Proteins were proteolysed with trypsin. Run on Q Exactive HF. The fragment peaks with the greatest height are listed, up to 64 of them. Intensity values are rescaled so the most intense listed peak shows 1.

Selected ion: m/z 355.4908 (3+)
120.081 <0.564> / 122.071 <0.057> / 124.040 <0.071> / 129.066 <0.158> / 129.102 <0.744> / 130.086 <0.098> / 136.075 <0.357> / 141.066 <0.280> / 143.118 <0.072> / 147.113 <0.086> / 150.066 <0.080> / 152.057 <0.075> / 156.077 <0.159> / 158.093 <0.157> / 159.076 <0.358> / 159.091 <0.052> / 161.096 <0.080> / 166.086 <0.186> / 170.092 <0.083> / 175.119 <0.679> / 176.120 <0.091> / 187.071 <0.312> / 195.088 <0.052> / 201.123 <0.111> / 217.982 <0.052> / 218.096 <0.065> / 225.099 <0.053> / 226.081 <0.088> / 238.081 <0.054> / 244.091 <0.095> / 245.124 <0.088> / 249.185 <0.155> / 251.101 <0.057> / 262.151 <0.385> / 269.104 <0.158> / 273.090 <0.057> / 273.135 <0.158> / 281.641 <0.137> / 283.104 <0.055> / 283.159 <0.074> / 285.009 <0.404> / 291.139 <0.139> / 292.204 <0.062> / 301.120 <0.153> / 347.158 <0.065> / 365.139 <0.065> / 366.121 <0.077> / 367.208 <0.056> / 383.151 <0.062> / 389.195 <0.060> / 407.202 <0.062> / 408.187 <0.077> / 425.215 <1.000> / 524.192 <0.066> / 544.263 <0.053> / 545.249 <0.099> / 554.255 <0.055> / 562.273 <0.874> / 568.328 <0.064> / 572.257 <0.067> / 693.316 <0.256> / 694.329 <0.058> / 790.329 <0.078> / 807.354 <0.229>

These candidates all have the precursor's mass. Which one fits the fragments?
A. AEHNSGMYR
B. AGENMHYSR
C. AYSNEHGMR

B fits best. b and y ion matches: 1 for A, 9 for B and 1 for C.

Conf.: 0.99
Assignments:
* 129.07 = b2
* 136.08 = Imm-Y
* 158.09 = y1-NH3
* 159.08 = GE-CO internal
* 175.12 = y1
* 187.07 = GE internal
* 226.08 = EN-H2O internal
* 244.09 = EN internal
* 245.12 = y2-NH3
* 251.10 = YS internal
* 262.15 = y2
* 269.10 = MH internal
* 281.64 = y4 2+
* 347.16 = y5 2+
* 383.15 = NMH internal
* 407.20 = y3-H2O
* 408.19 = y3-NH3
* 425.22 = y3
* 544.26 = y4-H2O
* 545.25 = y4-NH3
* 562.27 = y4
* 693.32 = y5
* 790.33 = y6-NH3
* 807.35 = y6